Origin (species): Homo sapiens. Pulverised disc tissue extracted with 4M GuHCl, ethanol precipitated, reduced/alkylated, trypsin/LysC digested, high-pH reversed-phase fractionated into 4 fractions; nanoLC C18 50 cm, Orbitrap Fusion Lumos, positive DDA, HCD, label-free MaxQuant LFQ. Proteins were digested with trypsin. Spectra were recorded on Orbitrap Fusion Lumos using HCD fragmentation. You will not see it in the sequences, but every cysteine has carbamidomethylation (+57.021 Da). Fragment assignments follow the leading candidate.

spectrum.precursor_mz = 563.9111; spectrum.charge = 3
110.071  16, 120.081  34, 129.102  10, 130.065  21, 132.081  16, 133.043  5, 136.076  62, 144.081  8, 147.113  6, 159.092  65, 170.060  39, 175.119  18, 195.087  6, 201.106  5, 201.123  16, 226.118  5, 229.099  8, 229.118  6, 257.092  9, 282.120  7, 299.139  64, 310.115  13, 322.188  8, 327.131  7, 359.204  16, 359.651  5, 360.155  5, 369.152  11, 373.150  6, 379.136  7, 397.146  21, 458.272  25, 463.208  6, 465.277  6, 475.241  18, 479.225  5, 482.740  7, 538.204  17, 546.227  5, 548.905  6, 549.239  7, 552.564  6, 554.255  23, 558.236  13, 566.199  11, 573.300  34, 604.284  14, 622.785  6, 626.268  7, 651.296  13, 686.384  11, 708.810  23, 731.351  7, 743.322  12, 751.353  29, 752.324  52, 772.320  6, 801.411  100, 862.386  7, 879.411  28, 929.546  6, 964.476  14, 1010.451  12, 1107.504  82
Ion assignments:
110.07,imm H
120.08,imm F
159.09,imm W
175.12,y1
195.09,GH internal
201.11,PM-CO internal
229.10,PM internal
310.12,DGH internal
397.15,SDGH internal
475.24,y3
554.26,y8 2+
558.24,precursor-NH3 3+
604.28,y4
622.79,y9 2+
651.30,y10 2+
708.81,y11 2+
743.32,y12-H2O 2+
751.35,y5
752.32,y12 2+
862.39,y6-NH3
879.41,y6
1010.45,y7
1107.50,y8
Peptide: WSDGHPMQFENWR, confident
Elemental formula: C76H100N22O21S
Precursor error: -2.3 ppm
Explained intensity: 45%
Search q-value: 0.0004
Source protein: Aggrecan core protein (ACAN, P16112)
Position in protein: 2390-2402
Protein's organism: Homo sapiens
Measured neutral mass: 1688.711 Da
Residues whose order the peaks leave open: N11-W12